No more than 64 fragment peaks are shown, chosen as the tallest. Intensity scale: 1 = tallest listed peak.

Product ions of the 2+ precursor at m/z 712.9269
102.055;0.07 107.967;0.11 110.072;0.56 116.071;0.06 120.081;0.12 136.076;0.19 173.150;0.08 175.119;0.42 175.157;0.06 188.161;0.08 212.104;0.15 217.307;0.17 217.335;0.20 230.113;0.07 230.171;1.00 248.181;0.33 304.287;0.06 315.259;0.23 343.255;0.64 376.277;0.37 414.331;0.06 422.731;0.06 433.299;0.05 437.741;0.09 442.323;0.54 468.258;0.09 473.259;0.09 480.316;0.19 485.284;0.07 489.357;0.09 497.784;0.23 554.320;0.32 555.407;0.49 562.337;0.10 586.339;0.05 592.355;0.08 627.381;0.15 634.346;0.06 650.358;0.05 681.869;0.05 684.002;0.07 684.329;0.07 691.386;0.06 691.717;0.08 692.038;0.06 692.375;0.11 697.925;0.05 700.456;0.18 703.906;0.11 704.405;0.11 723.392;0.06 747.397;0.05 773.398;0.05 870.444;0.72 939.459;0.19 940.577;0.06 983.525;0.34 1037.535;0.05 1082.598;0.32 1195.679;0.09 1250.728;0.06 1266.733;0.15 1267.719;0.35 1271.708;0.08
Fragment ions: 175.119 = y1+, 230.171 = cleaved tag, 315.259 = a1+, 343.255 = b1+, 414.331 = a2+, 442.323 = b2+, 468.258 = y4-NH3+, 485.284 = y4+, 555.407 = b3+, 773.398 = y7+, 870.444 = y8+, 983.525 = y9+, 1082.598 = y10+, 1250.728 = b10+
Putative IDs:
1) (+229.16)-LVLPSNSPNVR [0.99]
Molecular formula: C60[13C]4H110N17[15N]O18 | Theoretical neutral mass: 1423.8350 Da | Error: +3.0 ppm | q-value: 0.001 | Order not shown by the fragments: S5-S7, P8-V10

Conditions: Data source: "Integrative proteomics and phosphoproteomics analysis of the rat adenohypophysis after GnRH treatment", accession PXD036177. Taxon: Rattus norvegicus. Conditions of this sample: material: adenohypophysis; multiplexed conditions: negative control and GnRH (gonadorelin) treated. Proteolysis: trypsin. Acquisition details: instrument Q Exactive HF, fragmentation HCD.